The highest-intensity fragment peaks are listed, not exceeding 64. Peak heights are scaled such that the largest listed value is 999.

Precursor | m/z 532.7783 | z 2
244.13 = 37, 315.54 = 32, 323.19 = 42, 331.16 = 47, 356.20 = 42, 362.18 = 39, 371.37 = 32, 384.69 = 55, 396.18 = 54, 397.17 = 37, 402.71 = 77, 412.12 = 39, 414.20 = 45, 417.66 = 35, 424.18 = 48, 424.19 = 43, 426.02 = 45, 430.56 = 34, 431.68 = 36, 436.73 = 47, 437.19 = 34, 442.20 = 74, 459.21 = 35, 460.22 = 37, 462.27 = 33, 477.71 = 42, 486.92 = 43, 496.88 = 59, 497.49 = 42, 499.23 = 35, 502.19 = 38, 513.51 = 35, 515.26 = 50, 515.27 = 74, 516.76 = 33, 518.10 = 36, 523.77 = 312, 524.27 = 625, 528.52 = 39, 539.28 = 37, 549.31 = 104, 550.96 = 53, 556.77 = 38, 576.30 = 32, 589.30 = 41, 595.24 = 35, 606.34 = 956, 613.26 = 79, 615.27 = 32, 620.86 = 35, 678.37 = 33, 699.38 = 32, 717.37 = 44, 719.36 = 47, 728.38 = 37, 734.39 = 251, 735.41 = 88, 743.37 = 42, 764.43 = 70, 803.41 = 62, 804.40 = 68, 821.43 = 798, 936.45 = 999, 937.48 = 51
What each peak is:
  549.31 y4
  606.34 y5 +G
  734.39 y6 +Q
  821.43 y7 +S
  936.45 y8 +D
  244.13 b2 +KD
  331.16 b3 +S
  459.21 b4 +Q
  743.37 b7 +GNL
  589.30 y5-NH3
  717.37 y6-NH3
  803.41 y7-H2O
  804.40 y7-NH3
  402.71 y7-NH3^2
  460.22 y8-NH3^2
  442.20 b4-NH3
  613.26 b6-NH3
  523.77 precursor-H2O^2
  524.27 precursor-NH3^2
Suggested sequence: KDSQGNLFR (0.99)
Modifications: none | Chemical formula: C45H73N15O15 | Matched intensity: 71% | Bond coverage: 6 of 8 | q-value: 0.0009 | From protein: Fructose-bisphosphate aldolase B (Aldob, Q91Y97) | Position in protein: 87-95 | Protein's organism: Mus musculus | Order not fixed by the main ion series: N6-L7, F8-R9

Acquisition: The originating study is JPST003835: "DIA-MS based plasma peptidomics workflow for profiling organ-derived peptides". Sample: Mus musculus. Protease digestion: not performed. MS instrument: timsTOF HT.